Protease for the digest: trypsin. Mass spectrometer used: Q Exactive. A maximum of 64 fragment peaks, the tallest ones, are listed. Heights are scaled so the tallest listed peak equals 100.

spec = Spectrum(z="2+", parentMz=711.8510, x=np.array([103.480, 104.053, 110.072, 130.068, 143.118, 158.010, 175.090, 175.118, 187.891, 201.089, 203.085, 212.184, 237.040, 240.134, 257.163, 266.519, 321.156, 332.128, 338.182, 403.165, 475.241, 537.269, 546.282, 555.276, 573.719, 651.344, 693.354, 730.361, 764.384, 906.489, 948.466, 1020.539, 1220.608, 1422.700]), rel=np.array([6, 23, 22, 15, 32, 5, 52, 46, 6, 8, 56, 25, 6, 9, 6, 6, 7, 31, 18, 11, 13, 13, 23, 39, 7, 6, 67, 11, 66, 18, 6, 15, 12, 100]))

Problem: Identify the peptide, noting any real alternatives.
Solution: MAEANK(+14.02)AFAHYR (confidence 90%)

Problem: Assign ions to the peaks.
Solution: 104.053 imm(M); 110.072 imm(H); 175.090 a2; 175.118 y1; 201.089 internal-AE; 203.085 b2; 257.163 internal-NK(+14.02); 321.156 y2-NH3; 332.128 b3; 338.182 y2; 403.165 b4; 475.241 y3; 546.282 y4; 693.354 y5; 730.361 b7; 764.384 y6; 906.489 y7; 948.466 b9; 1020.539 y8; 1220.608 y10; 1422.700 prec